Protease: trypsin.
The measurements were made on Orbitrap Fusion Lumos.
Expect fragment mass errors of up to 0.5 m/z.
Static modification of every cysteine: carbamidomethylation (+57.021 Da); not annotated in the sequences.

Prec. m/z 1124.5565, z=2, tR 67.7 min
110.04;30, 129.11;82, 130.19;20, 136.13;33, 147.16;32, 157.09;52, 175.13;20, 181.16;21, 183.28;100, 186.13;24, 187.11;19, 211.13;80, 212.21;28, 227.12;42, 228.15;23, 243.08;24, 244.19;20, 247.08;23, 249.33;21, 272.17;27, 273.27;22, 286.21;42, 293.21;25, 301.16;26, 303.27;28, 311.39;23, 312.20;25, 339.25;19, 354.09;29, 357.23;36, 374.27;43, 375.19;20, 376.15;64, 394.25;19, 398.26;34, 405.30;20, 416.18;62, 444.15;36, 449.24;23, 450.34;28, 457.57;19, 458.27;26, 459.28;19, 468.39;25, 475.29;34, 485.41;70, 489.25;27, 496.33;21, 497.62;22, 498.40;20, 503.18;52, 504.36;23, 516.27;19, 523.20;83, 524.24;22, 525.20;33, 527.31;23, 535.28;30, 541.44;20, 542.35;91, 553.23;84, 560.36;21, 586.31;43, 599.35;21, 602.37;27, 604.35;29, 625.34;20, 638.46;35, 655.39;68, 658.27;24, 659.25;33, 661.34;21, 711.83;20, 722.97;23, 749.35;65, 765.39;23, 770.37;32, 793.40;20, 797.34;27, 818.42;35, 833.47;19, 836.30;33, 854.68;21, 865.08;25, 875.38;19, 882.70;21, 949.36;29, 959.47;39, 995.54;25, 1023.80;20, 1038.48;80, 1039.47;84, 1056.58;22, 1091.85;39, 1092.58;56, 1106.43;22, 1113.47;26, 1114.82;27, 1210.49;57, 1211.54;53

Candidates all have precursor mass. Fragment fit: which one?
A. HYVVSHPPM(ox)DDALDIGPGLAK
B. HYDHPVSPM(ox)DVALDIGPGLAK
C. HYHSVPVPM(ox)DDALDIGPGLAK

Answer: B
b and y ions matched to peaks: 13 for A, 15 for B and 11 for C.

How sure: 0.99
Peak identities: 542.35 -> y(6), 553.23 -> b(4), 129.11 -> y(1)-H2O, 485.41 -> y(5), 655.39 -> y(7), 749.35 -> b(6), 416.18 -> b(3), 959.47 -> b(18)²⁺, 818.42 -> b(7)-H2O, 398.26 -> b(3)-H2O, 136.13 -> imm. Y, 836.30 -> b(7), 147.16 -> y(1), 770.37 -> y(8), 535.28 -> b(4)-H2O, 301.16 -> b(2), 527.31 -> y(11)²⁺